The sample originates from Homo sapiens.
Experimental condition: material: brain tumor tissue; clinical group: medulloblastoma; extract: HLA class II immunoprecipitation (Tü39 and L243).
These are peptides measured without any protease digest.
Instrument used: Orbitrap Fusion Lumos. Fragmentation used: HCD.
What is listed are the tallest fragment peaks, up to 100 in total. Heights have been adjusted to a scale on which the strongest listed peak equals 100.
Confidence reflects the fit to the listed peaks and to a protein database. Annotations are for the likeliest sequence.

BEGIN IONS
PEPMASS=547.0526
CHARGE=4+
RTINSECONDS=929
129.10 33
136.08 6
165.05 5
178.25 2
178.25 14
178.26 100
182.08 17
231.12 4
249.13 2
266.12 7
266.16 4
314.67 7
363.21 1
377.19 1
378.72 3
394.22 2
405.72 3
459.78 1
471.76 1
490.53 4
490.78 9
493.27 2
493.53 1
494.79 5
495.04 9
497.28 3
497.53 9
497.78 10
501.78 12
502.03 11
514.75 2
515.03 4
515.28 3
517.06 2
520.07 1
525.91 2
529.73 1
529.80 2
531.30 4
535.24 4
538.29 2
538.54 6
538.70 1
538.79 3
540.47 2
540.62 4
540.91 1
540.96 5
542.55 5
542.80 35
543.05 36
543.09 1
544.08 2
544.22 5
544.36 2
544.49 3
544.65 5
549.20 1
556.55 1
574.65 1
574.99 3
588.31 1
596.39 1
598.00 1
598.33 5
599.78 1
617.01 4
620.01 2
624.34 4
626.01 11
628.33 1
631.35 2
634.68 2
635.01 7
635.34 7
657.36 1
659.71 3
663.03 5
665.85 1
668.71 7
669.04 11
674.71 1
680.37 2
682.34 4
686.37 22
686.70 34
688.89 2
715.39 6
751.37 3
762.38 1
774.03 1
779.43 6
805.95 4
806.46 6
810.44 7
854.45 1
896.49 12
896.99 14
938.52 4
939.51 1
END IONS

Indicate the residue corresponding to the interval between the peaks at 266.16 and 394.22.
The peaks are 128.06 apart, matching glutamine (Q) with residue mass 128.06.

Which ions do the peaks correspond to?
y17³⁺ iso1 = 686.70 | y17³⁺ = 686.37 | y1 = 182.08 | y15²⁺ iso1 = 896.99 | y15²⁺ = 896.49 | b17³⁺ iso1 = 669.04 | b17³⁺ = 668.71 | b5²⁺ = 314.67 | y7 = 810.44 | y12²⁺ = 715.39 | immonium Y = 136.08 | y13²⁺ = 779.43 | prec-H2O⁴⁺ = 542.55 | y6 = 682.34 | b2 = 266.16 | y17⁴⁺ = 515.03 | y8 = 938.52 | b10²⁺ = 624.34 | y17⁴⁺ iso1 = 515.28 | b6²⁺ = 378.72 | y7²⁺ = 405.72 | b3 = 394.22 | b2-NH3 = 249.13 | b5 = 628.33 | y11²⁺ = 665.85 | y15³⁺ = 598.00 | b3-NH3 = 377.19 | int PHK = 363.21 | b8-NH3 = 939.51

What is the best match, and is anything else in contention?
KHQPHKVTQYKKGKDSLY (very high, 99%)